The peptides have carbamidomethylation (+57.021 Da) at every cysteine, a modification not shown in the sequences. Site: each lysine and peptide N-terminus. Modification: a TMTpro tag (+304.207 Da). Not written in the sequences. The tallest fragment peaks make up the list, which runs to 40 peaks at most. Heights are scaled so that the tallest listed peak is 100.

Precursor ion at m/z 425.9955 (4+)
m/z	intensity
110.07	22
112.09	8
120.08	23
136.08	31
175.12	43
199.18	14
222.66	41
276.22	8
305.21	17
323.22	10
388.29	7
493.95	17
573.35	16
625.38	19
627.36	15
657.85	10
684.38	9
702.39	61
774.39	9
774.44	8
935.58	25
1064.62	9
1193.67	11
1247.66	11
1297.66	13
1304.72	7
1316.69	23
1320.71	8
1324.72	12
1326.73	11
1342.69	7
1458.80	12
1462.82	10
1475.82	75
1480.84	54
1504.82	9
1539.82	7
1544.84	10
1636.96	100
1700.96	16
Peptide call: M(+15.99)KDEELRR (very high, 99%)
Mods: oxidation on M1
Formula: C59[13C]14H127N17[15N]4O22S
Monoisotopic mass: 1699.9536 Da
Error: -0.4 ppm
Share of listed intensity explained: 31%
Bond coverage: 4 of 7
Protein match: Septin (SEPT5, A0A9F2QVZ5)
Residues the ladder does not order: M1-D3, L6-R7
Labelled peaks: imm(R-NH3) at 112.09, y1+ at 175.12, y3++ at 222.66, intact tag at 305.21, y4+ at 573.35, y5-H2O+ at 684.38, y5+ at 702.39, b3-CH4SO+ at 935.58, b4-CH4SO+ at 1064.62, b5-CH4SO+ at 1193.67, p+ at 1700.96

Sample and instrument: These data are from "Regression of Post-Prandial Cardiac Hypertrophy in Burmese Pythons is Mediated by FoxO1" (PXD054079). The analysed material came from Python bivittatus. Sample conditions: material: heart ventricle tissue; mixed: pooled feeding timepoints (TMT multiplex). Digested with trypsin. MS instrument: Q Exactive HF-X. Peaks come from MaxQuant's processed lists, in which most multiply charged fragments are given as 1+.